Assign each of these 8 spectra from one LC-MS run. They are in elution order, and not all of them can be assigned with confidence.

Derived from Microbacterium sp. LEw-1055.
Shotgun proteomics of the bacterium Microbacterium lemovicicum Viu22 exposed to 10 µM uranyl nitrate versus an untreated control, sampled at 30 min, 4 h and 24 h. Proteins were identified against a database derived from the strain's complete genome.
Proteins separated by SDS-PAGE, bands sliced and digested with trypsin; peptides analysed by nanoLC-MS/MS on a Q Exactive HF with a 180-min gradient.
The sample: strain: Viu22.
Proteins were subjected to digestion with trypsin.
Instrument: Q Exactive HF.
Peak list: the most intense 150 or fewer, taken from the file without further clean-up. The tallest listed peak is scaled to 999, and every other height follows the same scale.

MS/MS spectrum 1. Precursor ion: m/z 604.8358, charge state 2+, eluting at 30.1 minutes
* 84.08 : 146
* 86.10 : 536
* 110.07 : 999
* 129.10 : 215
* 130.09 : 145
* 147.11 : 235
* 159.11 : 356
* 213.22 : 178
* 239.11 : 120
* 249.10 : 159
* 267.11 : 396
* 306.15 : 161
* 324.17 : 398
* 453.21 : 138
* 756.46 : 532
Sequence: SVHEPLQTGIK
Confidence: probable
PTMs: none | Calculated monoisotopic mass: 1207.6561 Da | Error: +0.8 ppm | Explained intensity: 96% | Source protein: ATP synthase subunit alpha (atpA, A0A147ESU5) | Measured neutral mass: 1207.657 Da | Order taken from the database: S1-H3, P5-I10
Fragment ions:
- 110.07: imm H
- 86.10: imm L/I
- 756.46: y7
- 324.17: b3
- 267.11: internal HE
- 159.11: a2
- 147.11: y1
- 129.10: y1-H2O
- 306.15: b3-H2O
- 249.10: internal HE-H2O
- 84.08: imm K-NH3
- 130.09: y1-NH3
- 453.21: b4
- 239.11: internal HE-CO

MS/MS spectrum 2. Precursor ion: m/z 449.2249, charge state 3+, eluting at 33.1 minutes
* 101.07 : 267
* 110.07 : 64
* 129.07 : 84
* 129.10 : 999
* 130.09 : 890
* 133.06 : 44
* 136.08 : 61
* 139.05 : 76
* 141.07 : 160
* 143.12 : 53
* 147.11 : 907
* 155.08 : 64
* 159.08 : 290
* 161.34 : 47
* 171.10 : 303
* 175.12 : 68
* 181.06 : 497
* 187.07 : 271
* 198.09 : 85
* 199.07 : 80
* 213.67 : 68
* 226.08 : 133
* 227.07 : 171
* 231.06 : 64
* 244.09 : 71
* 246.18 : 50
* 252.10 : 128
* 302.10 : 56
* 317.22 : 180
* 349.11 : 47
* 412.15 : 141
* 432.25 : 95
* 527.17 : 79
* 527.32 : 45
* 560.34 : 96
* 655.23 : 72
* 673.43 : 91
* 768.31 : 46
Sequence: QDADDQLKDAVK
Confidence: secure
PTMs: none | Calculated monoisotopic mass: 1344.6521 Da | Error: +0.6 ppm | Explained intensity: 72% | Measured neutral mass: 1344.653 Da | Order taken from the database: Q1-D2, A3-Q6
Fragment ions:
- 129.10: y1-H2O
- 147.11: y1
- 130.09: y1-NH3
- 159.08: internal DA-CO
- 187.07: internal DA
- 101.07: a1
- 317.22: y3
- 227.07: b2-NH3
- 412.15: b4-H2O
- 226.08: b2-H2O
- 560.34: y5
- 432.25: y4
- 673.43: y6
- 527.17: b5-H2O
- 655.23: b6-H2O
- 244.09: b2
- 231.06: internal DD
- 302.10: internal DAD
- 246.18: y2
- 768.31: b7-H2O

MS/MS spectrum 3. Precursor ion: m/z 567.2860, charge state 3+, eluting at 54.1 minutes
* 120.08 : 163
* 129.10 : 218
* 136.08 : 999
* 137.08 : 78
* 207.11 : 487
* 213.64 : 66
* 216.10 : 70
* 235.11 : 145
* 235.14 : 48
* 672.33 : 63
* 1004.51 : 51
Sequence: AYVSQFGFKGPDQQK
Confidence: uncertain
Measured neutral mass: 1698.836 Da
Fragment ions:
- 136.08: imm Y
- 207.11: a2
- 129.10: y1-H2O
- 120.08: imm F
- 235.11: b2
- 137.08: imm Y isotope
- 216.10: internal SQ
- 672.33: y6
- 1004.51: y9

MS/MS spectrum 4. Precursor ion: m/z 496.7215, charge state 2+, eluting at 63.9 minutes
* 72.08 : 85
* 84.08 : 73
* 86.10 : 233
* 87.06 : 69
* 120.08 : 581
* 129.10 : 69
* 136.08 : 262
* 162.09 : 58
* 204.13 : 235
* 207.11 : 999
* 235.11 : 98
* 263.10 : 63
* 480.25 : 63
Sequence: SFYDFEGK
Confidence: probable
PTMs: none | Calculated monoisotopic mass: 991.4287 Da | Error: -0.3 ppm | Explained intensity: 85% | Measured neutral mass: 991.428 Da | Order taken from the database: S1-F2, Y3-D4, F5-E6, G7-K8
Fragment ions:
- 207.11: a2
- 120.08: imm F
- 136.08: imm Y
- 204.13: y2
- 235.11: b2
- 84.08: imm K-NH3
- 129.10: y1-H2O
- 263.10: internal DF
- 480.25: y4

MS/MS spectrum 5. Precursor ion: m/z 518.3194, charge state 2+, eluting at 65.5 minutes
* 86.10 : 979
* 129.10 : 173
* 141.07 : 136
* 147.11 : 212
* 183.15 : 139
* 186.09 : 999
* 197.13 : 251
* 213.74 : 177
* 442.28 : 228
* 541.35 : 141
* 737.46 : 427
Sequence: ANLPVVPIGR
Confidence: probable
PTMs: none | Calculated monoisotopic mass: 1034.6237 Da | Error: +0.6 ppm | Explained intensity: 78% | Measured neutral mass: 1034.624 Da | Order taken from the database: A1-N2, P4-V5, P7-R10
Fragment ions:
- 186.09: b2
- 86.10: imm L/I
- 737.46: y7
- 197.13: internal PV
- 442.28: y4
- 541.35: y5

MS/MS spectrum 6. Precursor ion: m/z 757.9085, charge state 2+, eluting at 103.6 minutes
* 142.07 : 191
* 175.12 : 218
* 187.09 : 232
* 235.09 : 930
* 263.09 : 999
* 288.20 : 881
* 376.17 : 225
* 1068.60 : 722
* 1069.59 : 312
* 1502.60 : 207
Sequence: MMIAPAVELGVDLR
Confidence: probable
PTMs: none | Calculated monoisotopic mass: 1513.7997 Da | Error: +1.8 ppm | Explained intensity: 81% | Measured neutral mass: 1513.802 Da | Order taken from the database: P5-D12
Fragment ions:
- 263.09: b2
- 235.09: a2
- 288.20: y2
- 1068.60: y10
- 376.17: b3
- 175.12: y1

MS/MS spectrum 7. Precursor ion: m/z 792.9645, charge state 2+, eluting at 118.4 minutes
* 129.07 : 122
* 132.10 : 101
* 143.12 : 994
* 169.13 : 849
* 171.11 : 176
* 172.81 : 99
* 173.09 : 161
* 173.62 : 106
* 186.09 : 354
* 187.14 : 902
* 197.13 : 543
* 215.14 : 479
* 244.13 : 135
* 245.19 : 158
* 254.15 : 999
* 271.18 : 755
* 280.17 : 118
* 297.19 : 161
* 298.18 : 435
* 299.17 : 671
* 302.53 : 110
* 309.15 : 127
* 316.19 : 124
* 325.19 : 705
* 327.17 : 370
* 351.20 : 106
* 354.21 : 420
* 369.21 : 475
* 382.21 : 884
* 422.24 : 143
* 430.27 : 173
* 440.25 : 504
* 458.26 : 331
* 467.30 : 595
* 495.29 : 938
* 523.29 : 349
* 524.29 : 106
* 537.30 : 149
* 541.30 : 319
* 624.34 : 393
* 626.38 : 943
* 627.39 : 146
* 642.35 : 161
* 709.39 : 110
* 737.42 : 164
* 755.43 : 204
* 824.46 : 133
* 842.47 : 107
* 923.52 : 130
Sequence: TLTAATTISVPVGAGIL
Confidence: probable
PTMs: none | Calculated monoisotopic mass: 1583.9134 Da | Error: +0.6 ppm | Explained intensity: 61% | Measured neutral mass: 1583.914 Da | Order taken from the database: T1-L2, T6-V10, P11-V12, G13-G15
Fragment ions:
- 254.15: internal PVG
- 626.38: y7
- 495.29: internal PVGAGI
- 187.14: a2
- 382.21: internal PVGAG
- 325.19: internal PVGA
- 299.17: internal GAGI
- 197.13: b2-H2O
- 440.25: b5-H2O
- 215.14: b2
- 369.21: b4-H2O
- 298.18: b3-H2O
- 186.09: internal GAG
- 458.26: b5
- 541.30: b6-H2O
- 755.43: b8-H2O
- 430.27: y5
- 642.35: b7-H2O
- 245.19: y2
- 627.39: y7 isotope
- 244.13: internal TAA
- 316.19: b3
- 842.47: b9-H2O
- 132.10: y1

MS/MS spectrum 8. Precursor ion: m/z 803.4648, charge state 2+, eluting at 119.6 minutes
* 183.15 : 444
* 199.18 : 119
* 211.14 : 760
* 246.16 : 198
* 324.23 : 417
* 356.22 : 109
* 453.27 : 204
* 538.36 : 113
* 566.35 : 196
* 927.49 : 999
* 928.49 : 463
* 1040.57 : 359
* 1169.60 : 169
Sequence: LPLLELPAELAAEAR
Confidence: probable
PTMs: none | Calculated monoisotopic mass: 1604.9138 Da | Error: +0.8 ppm | Explained intensity: 97% | Measured neutral mass: 1604.915 Da | Order taken from the database: L1-P2, P7-E13, A14-R15
Fragment ions:
- 927.49: y9
- 211.14: b2
- 928.49: y9 isotope
- 183.15: a2
- 324.23: b3
- 1040.57: y10
- 453.27: internal PLLE
- 246.16: y2
- 566.35: b5
- 1169.60: y11
- 538.36: a5
- 356.22: internal LLE